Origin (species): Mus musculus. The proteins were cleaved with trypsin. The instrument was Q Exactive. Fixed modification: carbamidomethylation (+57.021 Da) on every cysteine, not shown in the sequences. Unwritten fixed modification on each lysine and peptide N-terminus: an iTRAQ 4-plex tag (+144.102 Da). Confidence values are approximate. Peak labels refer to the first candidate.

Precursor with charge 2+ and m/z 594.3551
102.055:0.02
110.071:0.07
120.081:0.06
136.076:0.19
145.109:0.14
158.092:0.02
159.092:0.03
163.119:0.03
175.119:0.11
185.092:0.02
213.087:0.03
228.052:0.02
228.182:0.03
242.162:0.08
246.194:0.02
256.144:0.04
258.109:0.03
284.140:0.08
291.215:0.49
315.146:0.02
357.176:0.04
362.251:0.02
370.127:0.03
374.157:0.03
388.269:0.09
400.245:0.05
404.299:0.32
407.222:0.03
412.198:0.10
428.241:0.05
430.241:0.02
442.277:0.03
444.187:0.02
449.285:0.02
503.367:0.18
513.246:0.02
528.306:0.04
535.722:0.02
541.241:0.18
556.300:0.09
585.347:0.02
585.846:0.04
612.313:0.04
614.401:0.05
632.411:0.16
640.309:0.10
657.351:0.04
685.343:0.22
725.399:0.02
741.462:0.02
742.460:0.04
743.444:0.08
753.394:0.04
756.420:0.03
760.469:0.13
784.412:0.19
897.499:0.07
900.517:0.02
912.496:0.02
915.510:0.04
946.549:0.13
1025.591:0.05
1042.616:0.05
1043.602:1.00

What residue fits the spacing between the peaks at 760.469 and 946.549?
Spacing 186.080 -> tryptophan (W), residue mass 186.079.

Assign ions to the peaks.
291.22: y1, 404.30: y2, 503.37: y3, 632.41: y4, 760.47: y5, 946.55: y6, 242.16: b1, 428.24: b2, 556.30: b3, 685.34: b4, 784.41: b5, 897.50: b6, 614.40: y4-H2O, 742.46: y5-H2O, 743.44: y5-NH3, 400.25: a2, 528.31: a3, 657.35: a4, 756.42: a5, 585.35: parent-H2O 2+, 585.85: parent-NH3 2+, 258.11: internal QE, 315.15: internal WQ, 357.18: internal QEV, 444.19: internal WQE, 102.06: Imm-E, 159.09: Imm-W, 145.11: intact tag

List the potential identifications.
PWQEVLK
P(correct): 0.99
Also possible: none